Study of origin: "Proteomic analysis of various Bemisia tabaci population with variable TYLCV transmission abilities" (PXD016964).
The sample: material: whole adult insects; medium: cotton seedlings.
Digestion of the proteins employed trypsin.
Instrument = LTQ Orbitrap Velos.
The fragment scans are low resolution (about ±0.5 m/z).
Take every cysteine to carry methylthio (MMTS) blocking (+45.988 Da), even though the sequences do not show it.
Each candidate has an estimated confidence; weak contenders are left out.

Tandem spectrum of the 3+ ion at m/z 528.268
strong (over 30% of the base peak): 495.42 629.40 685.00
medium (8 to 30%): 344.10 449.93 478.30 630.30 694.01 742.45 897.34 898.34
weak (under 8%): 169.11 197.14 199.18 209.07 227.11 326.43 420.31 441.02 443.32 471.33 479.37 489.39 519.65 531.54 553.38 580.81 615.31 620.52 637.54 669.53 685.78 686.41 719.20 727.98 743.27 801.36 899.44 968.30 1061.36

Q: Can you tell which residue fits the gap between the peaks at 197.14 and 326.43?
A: The peaks are 129.29 apart, matching glutamate (E) with residue mass 129.04.

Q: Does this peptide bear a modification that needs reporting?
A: No, there is none to report.

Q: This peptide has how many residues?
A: 14 residues in total.

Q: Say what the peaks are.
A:
478.30	y4
615.31	y5 +H
686.41	y6 +A
344.10	y6 2+
801.36	y7 +D
449.93	y8 2+ +P
531.54	y9 2+ +Y
629.40	y11 2+ +PV
694.01	y12 2+ +E
742.45	y13 2+ +P
495.42	y13 3+
197.14	b2 +VP
326.43	b3 +E
897.34	b8
553.38	b10 2+ +AH
637.54	b12 2+ +PA
719.20	b13 2+ +Y
620.52	y11-H2O 2+
685.00	y12-H2O 2+
479.37	y4 isotope

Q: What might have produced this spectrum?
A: VPEPVYPDAHPAYK (99%)

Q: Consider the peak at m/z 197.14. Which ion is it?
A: m/z: 197.14 | Ion: b2 | Description: the first 2 residues (VP), charge 1+